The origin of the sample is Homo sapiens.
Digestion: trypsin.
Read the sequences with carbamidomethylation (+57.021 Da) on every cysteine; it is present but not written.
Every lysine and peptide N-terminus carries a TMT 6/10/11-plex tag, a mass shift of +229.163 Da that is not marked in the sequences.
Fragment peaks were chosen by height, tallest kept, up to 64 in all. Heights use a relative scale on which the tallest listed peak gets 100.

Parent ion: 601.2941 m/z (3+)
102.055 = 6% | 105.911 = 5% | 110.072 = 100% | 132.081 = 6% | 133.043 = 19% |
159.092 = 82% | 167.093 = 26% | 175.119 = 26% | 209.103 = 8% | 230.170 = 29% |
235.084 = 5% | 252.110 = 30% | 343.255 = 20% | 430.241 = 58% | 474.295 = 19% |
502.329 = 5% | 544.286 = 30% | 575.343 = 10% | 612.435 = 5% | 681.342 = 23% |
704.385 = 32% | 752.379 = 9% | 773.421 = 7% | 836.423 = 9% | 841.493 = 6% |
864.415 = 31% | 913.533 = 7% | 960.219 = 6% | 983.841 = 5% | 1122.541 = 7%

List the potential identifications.
1) LMTECWAHNPASR | near certain, 99%

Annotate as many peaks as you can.
E immonium (102.055); H immonium (110.072); C(cam) immonium (133.043); W immonium (159.092); y1 (175.119); int AH (209.103); whole tag (230.170); int HN (252.110); b1 (343.255); y4 (430.241); b2 (474.295); y5 (544.286); b3 (575.343); y6 (681.342); b4 (704.385); y7 (752.379); a5 (836.423); b5 (864.415)

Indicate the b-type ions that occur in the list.
b1, b2, b3, b4 and b5.

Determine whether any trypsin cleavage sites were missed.
It has none.